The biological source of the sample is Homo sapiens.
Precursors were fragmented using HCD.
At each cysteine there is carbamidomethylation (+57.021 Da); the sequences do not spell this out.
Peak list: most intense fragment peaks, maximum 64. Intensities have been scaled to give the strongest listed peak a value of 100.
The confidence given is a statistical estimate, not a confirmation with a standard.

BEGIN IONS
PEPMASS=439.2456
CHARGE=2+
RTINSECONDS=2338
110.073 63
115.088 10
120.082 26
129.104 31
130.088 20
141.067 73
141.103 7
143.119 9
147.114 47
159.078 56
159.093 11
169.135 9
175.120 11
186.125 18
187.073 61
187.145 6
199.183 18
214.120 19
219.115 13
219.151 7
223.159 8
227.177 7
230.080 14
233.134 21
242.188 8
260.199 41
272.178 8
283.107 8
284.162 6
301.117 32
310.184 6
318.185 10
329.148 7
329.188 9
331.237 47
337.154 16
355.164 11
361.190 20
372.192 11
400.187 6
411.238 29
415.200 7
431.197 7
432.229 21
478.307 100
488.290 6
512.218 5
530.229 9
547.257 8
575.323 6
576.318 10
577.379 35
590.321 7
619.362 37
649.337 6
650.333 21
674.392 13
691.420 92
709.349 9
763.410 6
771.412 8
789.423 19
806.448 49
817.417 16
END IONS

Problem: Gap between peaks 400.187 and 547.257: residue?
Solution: The interval measures 147.070 and matches phenylalanine (F), residue mass 147.068.

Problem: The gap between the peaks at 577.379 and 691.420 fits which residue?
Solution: The gap equals 114.041 and corresponds to asparagine (N), which has a residue mass of 114.043.

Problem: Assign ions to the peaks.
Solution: y4 478.307; y6 691.420; b2 187.073; a2 159.078; y7 806.448; y1 147.114; y3 331.237; y2 260.199; y5 577.379; b3 301.117; y1-H2O 129.104; imm(F) 120.082; int NVFA 432.229; y1-NH3 130.088; int NVF 361.190; y7-NH3 789.423; int NV 214.120; int NV-CO 186.125; int DN 230.080; y6-NH3 674.392; int FA 219.115; a4 372.192; int VFA 318.185; b5-NH3 530.229; y2-H2O 242.188; b5 547.257; b3-H2O 283.107; int DNV 329.148; b4 400.187

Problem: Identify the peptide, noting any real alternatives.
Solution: ADNVFALK - confident

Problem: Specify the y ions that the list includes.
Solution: y1, y2, y3, y4, y5, y6 and y7.

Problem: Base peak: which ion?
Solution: For m/z 478.307, the assignment is y4: the last 4 residues (FALK), charge 1+.